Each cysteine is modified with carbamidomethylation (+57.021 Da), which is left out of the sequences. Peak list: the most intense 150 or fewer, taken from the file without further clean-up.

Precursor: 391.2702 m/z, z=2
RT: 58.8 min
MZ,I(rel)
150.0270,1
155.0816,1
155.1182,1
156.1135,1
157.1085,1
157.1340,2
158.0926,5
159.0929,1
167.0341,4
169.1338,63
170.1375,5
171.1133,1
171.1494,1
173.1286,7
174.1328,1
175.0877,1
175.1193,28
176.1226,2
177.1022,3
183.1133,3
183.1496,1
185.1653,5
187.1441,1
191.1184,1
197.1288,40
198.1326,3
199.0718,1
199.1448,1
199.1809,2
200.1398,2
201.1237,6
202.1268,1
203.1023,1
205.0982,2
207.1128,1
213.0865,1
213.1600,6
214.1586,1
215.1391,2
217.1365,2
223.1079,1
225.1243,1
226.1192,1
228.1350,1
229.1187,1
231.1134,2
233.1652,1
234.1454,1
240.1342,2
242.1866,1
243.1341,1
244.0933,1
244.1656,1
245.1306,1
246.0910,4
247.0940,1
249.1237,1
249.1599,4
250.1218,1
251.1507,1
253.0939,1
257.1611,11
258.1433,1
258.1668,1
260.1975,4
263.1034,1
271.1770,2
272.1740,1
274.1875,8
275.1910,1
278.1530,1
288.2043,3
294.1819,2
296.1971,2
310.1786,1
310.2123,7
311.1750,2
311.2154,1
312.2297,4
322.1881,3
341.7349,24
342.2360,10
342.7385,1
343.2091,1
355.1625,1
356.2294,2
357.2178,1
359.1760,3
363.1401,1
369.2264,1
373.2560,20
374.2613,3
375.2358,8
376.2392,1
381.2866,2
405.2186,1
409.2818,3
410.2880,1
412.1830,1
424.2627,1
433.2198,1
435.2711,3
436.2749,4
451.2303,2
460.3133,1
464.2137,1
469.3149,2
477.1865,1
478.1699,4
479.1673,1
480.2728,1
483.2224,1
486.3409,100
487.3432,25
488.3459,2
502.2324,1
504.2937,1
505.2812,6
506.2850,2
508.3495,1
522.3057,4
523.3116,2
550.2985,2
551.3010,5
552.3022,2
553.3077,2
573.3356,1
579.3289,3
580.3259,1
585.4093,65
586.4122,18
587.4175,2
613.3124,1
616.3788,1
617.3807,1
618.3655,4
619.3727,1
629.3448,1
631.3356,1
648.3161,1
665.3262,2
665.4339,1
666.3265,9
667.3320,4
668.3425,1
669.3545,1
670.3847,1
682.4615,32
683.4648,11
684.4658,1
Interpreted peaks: 157.1085: y1-H2O, 158.0926: y1-NH3, 169.1338: a2, 170.1375: a2 isotope, 171.1494: int VV-CO, 175.1193: y1, 176.1226: y1 isotope, 185.1653: int VL-CO, 197.1288: b2, 198.1326: b2 isotope, 199.1448: int VV, 213.1600: int VL, 257.1611: y2-NH3, 258.1668: y2-NH3 isotope, 274.1875: y2, 275.1910: y2 isotope, 296.1971: b3, 310.2123: int PVL, 311.2154: int PVL isotope, 312.2297: int VLV, 341.7349: y6++, 342.2360: y6++ isotope, 342.7385: y6++ 2nd isotope, 356.2294: y3-NH3, 373.2560: y3, 374.2613: y3 isotope, 381.2866: a4, 409.2818: b4, 410.2880: b4 isotope, 469.3149: y4-NH3, 486.3409: y4, 487.3432: y4 isotope, 488.3459: y4 2nd isotope, 508.3495: b5, 585.4093: y5, 586.4122: y5 isotope, 587.4175: y5 2nd isotope, 665.4339: y6-NH3, 682.4615: y6, 683.4648: y6 isotope, 684.4658: y6 2nd isotope
Suggested sequence: VPVLVVR
Chance of being right: 99%
PTMs: none
Share of listed intensity explained: 74%
Backbone bonds with an ion: 6 of 6
Order not fixed by the main ion series: none

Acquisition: enzyme=trypsin. Tandem mass spectra were obtained on Q Exactive.